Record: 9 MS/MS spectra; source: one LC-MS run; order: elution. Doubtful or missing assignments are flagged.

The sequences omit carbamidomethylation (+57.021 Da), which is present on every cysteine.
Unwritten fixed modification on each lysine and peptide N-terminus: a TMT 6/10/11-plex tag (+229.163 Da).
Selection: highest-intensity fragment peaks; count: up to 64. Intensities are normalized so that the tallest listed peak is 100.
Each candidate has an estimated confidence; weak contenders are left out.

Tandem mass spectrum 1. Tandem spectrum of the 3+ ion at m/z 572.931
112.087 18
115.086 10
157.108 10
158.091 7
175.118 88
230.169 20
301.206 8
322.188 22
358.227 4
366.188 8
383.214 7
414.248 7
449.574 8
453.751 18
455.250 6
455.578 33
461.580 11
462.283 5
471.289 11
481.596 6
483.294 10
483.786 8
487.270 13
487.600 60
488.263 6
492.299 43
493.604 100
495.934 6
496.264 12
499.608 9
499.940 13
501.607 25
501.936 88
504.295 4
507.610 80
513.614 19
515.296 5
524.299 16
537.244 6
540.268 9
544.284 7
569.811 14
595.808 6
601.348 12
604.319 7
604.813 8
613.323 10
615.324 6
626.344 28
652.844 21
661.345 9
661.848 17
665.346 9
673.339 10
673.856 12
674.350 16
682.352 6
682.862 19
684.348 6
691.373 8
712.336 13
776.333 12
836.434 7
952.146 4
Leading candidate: AGERPPS[Phospho]ASGS[Phospho]RR
Match confidence: 65%
Lower-ranked matches: AGERPPS[Phospho]AS[Phospho]GSRR (30%)
Fragment annotation for the first candidate: 112.087: immonium R-17, 157.108: y1-18, 158.091: y1-17, 175.118: y1, 230.169: tag ion, 301.206: b1, 322.188: b4(2+), 358.227: b2, 453.751: b7-98(2+), 487.270: b3, 540.268: precursor-98(3+), 615.324: y6-98, 626.344: b4-17

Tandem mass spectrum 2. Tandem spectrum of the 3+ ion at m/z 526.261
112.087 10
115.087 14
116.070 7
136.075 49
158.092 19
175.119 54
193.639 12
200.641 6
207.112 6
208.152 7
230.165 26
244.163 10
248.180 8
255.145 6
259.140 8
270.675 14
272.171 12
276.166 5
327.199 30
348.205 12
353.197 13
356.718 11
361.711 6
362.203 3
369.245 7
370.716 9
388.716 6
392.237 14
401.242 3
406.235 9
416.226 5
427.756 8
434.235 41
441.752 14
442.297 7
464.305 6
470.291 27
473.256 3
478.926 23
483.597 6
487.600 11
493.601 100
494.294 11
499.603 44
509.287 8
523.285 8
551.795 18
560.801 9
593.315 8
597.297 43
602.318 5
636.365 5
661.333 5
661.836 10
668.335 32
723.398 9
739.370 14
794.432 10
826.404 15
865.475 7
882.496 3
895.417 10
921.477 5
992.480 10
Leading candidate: RTPS[Phospho]SAAYGTTR
Match confidence: 98%
Fragment annotation: 112.087: immonium R-17, 136.075: immonium Y, 158.092: y1-17, 175.119: y1, 193.639: b1(2+), 244.163: b2(2+), 259.140: y2-17, 276.166: y2, 327.199: b4-98(2+), 370.716: b5-98(2+), 406.235: b6-98(2+), 416.226: y4-18, 434.235: y4, 441.752: b7-98(2+), 470.291: b2-17, 493.601: precursor-98(3+), 523.285: b8-98(2+), 551.795: b9-98(2+), 597.297: y5, 602.318: b10-98(2+), 668.335: y6, 739.370: y7, 826.404: y8, 882.496: b7-98, 895.417: y9-98, 992.480: y10-98

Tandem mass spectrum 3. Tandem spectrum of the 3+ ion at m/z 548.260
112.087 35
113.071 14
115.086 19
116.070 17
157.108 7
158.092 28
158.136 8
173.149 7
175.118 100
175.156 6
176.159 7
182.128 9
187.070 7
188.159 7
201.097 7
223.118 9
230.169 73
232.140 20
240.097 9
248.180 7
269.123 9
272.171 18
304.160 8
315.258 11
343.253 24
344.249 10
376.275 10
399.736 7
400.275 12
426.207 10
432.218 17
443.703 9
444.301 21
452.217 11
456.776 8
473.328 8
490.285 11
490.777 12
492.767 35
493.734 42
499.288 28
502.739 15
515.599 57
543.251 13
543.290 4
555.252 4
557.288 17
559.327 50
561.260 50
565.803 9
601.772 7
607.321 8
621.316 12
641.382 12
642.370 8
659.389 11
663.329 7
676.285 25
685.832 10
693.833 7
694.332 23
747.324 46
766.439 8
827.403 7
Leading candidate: LTDT[Phospho]RADEQER
Match confidence: 99%
Fragment annotation: 112.087: immonium R-17, 157.108: y1-18, 158.092: y1-17, 175.118: y1, 187.070: int(AD), 230.169: tag ion, 304.160: y2, 315.258: a1, 343.253: b1, 399.736: b5-98(2+), 432.218: y3, 443.703: y7-17(2+), 444.301: b2, 452.217: y7(2+), 492.767: b7-98(2+), 493.734: y8-98(2+), 515.599: precursor-98(3+), 543.251: y4-18, 557.288: b8-98(2+), 559.327: b3, 561.260: y4, 601.772: y10-98(2+), 621.316: b9-98(2+), 642.370: b4-98, 676.285: y5, 685.832: b10-98(2+), 747.324: y6

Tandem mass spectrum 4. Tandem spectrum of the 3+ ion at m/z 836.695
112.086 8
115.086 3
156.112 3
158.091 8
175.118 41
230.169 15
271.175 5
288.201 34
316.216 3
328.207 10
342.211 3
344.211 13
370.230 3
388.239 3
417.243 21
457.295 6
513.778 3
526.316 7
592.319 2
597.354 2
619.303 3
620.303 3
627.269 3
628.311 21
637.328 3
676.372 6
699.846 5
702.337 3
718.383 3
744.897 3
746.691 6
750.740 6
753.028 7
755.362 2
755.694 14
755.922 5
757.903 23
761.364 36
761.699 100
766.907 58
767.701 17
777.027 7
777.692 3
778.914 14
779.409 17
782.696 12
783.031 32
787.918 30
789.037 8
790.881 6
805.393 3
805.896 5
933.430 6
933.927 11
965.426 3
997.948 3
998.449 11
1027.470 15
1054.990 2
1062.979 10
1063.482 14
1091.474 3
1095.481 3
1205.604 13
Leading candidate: NLS[Phospho]ASGERNDGNAM[Oxidation]M[Oxidation]SDEIR
Match confidence: 80%
Lower-ranked matches: NLSAS[Phospho]GERNDGNAM[Oxidation]M[Oxidation]SDEIR (15%)
Fragment annotation for the first candidate: 112.086: immonium R-17, 158.091: y1-17, 175.118: y1, 230.169: tag ion, 271.175: y2-17, 288.201: y2, 316.216: a1, 344.211: b1, 417.243: y3, 457.295: b2, 513.778: b8-98(2+), 526.316: b3-98, 597.354: b4-98, 619.303: y5, 628.311: b10-98(2+), 702.337: y6-64, 1091.474: y10-64

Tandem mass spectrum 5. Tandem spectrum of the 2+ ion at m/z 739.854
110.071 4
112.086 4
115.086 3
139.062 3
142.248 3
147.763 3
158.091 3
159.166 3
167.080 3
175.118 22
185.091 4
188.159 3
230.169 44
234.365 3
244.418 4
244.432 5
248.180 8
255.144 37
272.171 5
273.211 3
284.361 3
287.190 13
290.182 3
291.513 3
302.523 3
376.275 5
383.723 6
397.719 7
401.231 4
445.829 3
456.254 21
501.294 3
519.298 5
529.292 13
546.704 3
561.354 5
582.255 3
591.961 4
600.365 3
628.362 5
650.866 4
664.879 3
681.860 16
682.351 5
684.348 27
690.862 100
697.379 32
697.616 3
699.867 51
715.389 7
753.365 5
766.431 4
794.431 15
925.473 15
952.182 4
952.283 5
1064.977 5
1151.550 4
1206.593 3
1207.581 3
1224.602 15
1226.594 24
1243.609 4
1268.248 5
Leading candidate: GNQVS[Phospho]PMPSPR
Match confidence: 99%
Fragment annotation: 112.086: immonium R-17, 158.091: y1-17, 167.080: int(PS-18), 175.118: y1, 185.091: int(PS), 230.169: tag ion, 255.144: y2-17, 272.171: y2, 287.190: b1, 401.231: b2, 456.254: y4, 501.294: a3, 529.292: b3, 600.365: a4, 628.362: b4, 684.348: y6, 690.862: precursor-98(2+), 697.379: b5-98, 753.365: y7-98, 794.431: b6-98, 925.473: b7-98

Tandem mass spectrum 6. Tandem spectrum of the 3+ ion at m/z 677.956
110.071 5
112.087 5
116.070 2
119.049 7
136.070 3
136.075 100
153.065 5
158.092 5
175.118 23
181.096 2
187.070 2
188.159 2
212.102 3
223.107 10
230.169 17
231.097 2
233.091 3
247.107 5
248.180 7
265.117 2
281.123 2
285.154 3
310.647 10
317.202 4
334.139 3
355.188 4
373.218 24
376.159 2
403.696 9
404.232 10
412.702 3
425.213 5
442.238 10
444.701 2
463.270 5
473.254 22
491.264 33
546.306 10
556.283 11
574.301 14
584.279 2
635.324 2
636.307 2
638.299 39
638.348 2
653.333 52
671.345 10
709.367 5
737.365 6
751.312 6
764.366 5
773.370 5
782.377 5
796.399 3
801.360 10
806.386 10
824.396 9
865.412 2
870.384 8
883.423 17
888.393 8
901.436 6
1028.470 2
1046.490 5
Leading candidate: SSSM[Oxidation]YSYTEPNS[Phospho]PTR
Match confidence: 99%
Fragment annotation: 112.087: immonium R-17, 136.075: immonium Y, 158.092: y1-17, 175.118: y1, 212.102: int(PN), 230.169: tag ion, 231.097: int(TE), 247.107: int(YT-18), 265.117: int(YT), 317.202: b1, 373.218: y3, 376.159: y6(2+), 404.232: b2, 442.238: y4-98, 463.270: a3, 473.254: b3-18, 491.264: b3, 556.283: y5-98, 574.301: b4-64, 638.299: b4, 653.333: y6-98, 737.365: b5-64, 751.312: y6, 773.370: a5, 782.377: y7-98, 801.360: b5, 824.396: b6-64, 870.384: b6-18, 883.423: y8-98, 888.393: b6, 1046.490: y9-98

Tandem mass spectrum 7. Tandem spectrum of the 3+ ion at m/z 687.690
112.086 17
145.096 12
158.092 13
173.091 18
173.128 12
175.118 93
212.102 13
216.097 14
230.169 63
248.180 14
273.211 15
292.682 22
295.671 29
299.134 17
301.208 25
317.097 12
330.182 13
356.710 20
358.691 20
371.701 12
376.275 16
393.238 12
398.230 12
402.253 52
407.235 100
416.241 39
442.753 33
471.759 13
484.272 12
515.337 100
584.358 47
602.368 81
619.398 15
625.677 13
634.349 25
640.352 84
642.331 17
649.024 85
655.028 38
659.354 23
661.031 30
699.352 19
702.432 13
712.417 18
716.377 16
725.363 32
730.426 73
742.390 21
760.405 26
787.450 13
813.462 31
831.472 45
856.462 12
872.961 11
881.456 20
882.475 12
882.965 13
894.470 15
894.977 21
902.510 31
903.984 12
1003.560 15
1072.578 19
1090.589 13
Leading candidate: ATLSQTATSLTS[Phospho]TTGRR
Match confidence: 55%
Lower-ranked matches: ATLSQTATSLTST[Phospho]TGRR (25%); ATLSQTATSLTSTT[Phospho]GRR (15%)
Fragment annotation for the first candidate: 112.086: immonium R-17, 145.096: int(TA-28), 158.092: y1-17, 173.091: int(TA), 175.118: y1, 216.097: int(SQ), 230.169: tag ion, 273.211: a1, 295.671: y5(2+), 301.208: b1, 330.182: y6-98(2+), 402.253: b2, 515.337: b3, 584.358: b4-18, 602.368: b4, 655.028: precursor-98(3+), 659.354: y6-98, 702.432: a5, 712.417: b5-18, 730.426: b5, 760.405: y7-98, 813.462: b6-18, 831.472: b6, 894.977: b16-98(2+), 902.510: b7, 1003.560: b8, 1072.578: b9-18, 1090.589: b9

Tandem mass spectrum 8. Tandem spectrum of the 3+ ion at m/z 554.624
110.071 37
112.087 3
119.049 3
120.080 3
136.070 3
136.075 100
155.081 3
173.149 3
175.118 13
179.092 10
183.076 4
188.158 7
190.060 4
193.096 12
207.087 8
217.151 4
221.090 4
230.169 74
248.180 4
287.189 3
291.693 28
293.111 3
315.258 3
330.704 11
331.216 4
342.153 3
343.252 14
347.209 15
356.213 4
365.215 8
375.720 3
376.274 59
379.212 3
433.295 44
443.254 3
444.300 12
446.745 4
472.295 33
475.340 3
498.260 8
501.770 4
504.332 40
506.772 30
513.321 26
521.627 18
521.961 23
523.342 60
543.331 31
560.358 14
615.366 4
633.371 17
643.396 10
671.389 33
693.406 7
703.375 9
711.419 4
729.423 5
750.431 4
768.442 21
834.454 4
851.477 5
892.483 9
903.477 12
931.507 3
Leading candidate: TLS[Phospho]PTGYEAGK
Match confidence: 90%
Lower-ranked matches: LEAQYS[Phospho]HFK at M+1 (5%)
Fragment annotation for the first candidate: 136.075: immonium Y, 217.151: y2(2+), 230.169: tag ion, 331.216: b1, 376.274: y1, 433.295: y2, 444.300: b2, 504.332: y3, 513.321: b3-98, 521.961: precursor-98(3+), 615.366: y4-18, 633.371: y4, 711.419: b5-98, 768.442: b6-98, 931.507: b7-98

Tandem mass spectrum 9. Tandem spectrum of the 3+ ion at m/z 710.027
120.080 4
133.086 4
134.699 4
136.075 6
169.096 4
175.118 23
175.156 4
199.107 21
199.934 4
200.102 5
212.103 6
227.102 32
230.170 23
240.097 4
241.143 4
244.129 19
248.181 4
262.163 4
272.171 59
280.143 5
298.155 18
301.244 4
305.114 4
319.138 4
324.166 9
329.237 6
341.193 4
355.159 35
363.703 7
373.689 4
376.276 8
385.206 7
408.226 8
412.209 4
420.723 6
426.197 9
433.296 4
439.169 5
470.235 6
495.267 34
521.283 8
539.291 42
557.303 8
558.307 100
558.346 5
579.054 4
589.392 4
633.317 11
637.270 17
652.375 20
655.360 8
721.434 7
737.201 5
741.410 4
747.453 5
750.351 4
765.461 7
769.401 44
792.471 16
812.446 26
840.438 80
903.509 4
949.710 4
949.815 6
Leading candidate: VNDPNAPEQALIPTS[Phospho]PR
Match confidence: 98%
Fragment annotation: 169.096: int(AP), 175.118: y1, 199.107: int(PT), 200.102: int(QA), 212.103: int(PN), 227.102: int(PE), 230.170: tag ion, 272.171: y2, 301.244: a1, 319.138: y5(2+), 329.237: b1, 341.193: y3-98, 355.159: int(PEQ), 426.197: int(APEQ), 439.169: y3, 539.291: y5-98, 558.307: b3, 637.270: y5, 652.375: y6-98, 655.360: b4, 741.410: a5, 750.351: y6, 765.461: y7-98, 769.401: b5, 812.446: a6, 840.438: b6

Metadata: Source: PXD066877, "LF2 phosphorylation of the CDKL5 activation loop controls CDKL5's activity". This one is from Chlamydomonas reinhardtii. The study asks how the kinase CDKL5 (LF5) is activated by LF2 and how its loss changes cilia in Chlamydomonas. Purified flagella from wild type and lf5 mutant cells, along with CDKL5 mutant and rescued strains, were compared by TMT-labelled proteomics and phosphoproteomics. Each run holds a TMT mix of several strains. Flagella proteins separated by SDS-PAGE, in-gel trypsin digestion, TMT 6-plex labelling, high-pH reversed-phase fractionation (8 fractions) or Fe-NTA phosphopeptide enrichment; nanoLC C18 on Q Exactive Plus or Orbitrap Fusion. Recorded for this sample: method: TMT 6-plex, Q Exactive Plus. Digestion of the proteins employed trypsin. Fragmentation by HCD.